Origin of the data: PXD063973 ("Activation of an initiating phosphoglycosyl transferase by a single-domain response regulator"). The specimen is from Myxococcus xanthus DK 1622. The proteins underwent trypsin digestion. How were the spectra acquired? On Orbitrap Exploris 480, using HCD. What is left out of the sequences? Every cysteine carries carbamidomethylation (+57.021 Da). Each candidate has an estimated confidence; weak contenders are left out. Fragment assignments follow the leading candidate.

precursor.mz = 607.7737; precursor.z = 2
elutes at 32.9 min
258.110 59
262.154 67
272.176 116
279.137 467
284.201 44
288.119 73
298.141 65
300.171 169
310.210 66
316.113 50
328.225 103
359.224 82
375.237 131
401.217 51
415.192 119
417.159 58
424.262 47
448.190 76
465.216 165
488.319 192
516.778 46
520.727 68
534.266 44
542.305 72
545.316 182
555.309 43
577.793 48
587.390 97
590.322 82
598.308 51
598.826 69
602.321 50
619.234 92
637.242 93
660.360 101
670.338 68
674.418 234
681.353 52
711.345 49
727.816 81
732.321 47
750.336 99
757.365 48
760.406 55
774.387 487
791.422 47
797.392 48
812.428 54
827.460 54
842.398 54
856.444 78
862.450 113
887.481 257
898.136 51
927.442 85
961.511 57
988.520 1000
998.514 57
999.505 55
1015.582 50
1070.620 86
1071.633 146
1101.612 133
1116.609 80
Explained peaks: {"y2": 279.137, "y3": 465.216, "y7": 927.442, "b3": 288.119, "b4": 417.159, "b6": 637.242, "b7": 750.336, "y3-CH4SO": 401.217, "b6-H2O": 619.234, "b7-H2O": 732.321}
Candidate sequences:
1. TDAEGYIWLM(ox): confident
Mods: oxidation on M10
Chemical formula: C55H79N11O18S
Calculated mass: 1213.5325 Da
Error: +0.3 ppm
Cleavages seen: 5 of 9
Species: Myxococcus xanthus
Peptide ends: one end was not made by the enzyme
Residues whose order the peaks leave open: T1-A3, G5-Y6, L9-M10